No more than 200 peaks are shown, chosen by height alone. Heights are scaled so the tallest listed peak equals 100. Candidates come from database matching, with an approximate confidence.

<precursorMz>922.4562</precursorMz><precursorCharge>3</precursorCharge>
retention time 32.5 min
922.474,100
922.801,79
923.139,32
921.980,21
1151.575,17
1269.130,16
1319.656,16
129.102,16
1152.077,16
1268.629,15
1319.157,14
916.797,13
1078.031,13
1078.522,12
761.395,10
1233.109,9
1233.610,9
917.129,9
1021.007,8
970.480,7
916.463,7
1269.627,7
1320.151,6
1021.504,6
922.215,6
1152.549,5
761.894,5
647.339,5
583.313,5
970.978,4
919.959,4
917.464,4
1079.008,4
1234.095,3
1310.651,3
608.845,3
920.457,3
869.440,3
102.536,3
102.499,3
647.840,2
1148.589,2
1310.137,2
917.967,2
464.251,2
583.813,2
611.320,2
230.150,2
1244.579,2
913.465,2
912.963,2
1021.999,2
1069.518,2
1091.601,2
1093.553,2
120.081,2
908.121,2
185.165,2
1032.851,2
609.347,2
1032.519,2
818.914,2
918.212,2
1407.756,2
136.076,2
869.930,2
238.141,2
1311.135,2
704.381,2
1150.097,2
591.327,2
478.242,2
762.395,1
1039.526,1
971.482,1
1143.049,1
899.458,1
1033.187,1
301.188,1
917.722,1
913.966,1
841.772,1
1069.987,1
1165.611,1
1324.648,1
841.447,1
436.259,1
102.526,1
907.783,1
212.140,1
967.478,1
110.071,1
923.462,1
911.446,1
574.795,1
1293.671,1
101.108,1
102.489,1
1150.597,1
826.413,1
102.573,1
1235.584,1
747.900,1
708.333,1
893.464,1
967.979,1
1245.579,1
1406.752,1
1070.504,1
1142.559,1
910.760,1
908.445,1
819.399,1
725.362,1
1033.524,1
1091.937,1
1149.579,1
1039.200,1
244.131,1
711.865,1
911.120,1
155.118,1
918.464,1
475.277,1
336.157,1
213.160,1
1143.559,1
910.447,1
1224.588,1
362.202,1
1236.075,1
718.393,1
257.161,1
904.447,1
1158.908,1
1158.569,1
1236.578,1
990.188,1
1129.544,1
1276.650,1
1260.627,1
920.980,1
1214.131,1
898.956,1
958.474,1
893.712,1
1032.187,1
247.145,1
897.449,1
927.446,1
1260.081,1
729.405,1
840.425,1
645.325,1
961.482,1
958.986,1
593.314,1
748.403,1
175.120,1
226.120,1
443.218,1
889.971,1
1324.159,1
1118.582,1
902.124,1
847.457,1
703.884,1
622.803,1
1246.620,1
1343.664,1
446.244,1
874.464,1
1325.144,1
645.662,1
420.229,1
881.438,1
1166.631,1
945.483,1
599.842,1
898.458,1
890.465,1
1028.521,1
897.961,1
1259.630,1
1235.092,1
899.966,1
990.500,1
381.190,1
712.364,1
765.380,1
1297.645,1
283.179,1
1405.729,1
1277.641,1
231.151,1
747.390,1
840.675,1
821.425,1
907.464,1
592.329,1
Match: KTAYFNTTTTDVEGAPGLFFESRGR
Conf.: secure, 99%
Precursor mass error: +0.4 ppm
Protein match: Prepilin-type N-terminal cleavage/methylation domain-containing protein (Amuc_0745, B2UQ46)
Location: 121-145
Residues the ladder does not order: G14-A15, P16-E21, S22-G24
Explained peaks:
m/z 101.108: a1
m/z 120.081: imm. F
m/z 136.076: imm. Y
m/z 175.120: y1
m/z 212.140: b2-18
m/z 226.120: int. GAP
m/z 230.150: b2
m/z 231.151: b2 iso1
m/z 238.141: y4(2+)
m/z 283.179: b3-18
m/z 301.188: b3
m/z 336.157: int. TAY
m/z 436.259: a4
m/z 446.244: b4-18
m/z 464.251: b4
m/z 475.277: y4
m/z 574.795: y10-17(2+)
m/z 583.313: y10(2+)
m/z 583.813: y10(2+) iso1
m/z 593.314: b5-18
m/z 611.320: b5
m/z 622.803: b11(2+)
m/z 647.339: y12(2+)
m/z 647.840: y12(2+) iso1
m/z 708.333: b6-17
m/z 711.865: y13(2+)
m/z 712.364: y13(2+) iso1
m/z 725.362: b6
m/z 761.395: y14(2+)
m/z 761.894: y14(2+) iso1
m/z 762.395: y14(2+) iso2
m/z 818.914: y15(2+)
m/z 826.413: b7
m/z 869.440: y16(2+)
m/z 881.438: y7-17
m/z 910.447: b8-17
m/z 916.463: p-18(3+)
m/z 916.797: p-17(3+)
m/z 917.129: p-17(3+) iso1
m/z 917.464: p-17(3+) iso2
m/z 919.959: y17(2+)
m/z 920.457: y17(2+) iso1
m/z 927.446: b8
m/z 961.482: y18-18(2+)
m/z 970.480: y18(2+)
m/z 970.978: y18(2+) iso1
m/z 971.482: y18(2+) iso2
m/z 1021.007: y19(2+)
m/z 1021.504: y19(2+) iso1
m/z 1021.999: y19(2+) iso2
m/z 1028.521: b9
m/z 1069.518: y20-17(2+)
m/z 1078.031: y20(2+)
m/z 1129.544: b10
m/z 1142.559: y21-18(2+)
m/z 1148.589: y10-17
m/z 1151.575: y21(2+)
m/z 1152.077: y21(2+) iso1
m/z 1165.611: y10
m/z 1224.588: y22-17(2+)
m/z 1233.109: y22(2+)
m/z 1233.610: y22(2+) iso1
m/z 1244.579: b11
m/z 1245.579: b11 iso1
m/z 1259.630: y23-18(2+)
m/z 1260.081: y23-17(2+)
m/z 1268.629: y23(2+)
m/z 1269.130: y23(2+) iso1
m/z 1269.627: y23(2+) iso2
m/z 1276.650: y12-17
m/z 1293.671: y12
m/z 1310.137: y24-18(2+)
m/z 1319.157: y24(2+)
m/z 1319.656: y24(2+) iso1
m/z 1320.151: y24(2+) iso2
m/z 1343.664: b12

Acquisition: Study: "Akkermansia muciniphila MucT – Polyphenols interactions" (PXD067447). Material from Akkermansia muciniphila ATCC BAA-835 was analysed. Proteins were cut into peptides with trypsin. How were the spectra acquired? On Orbitrap Exploris 480, using HCD.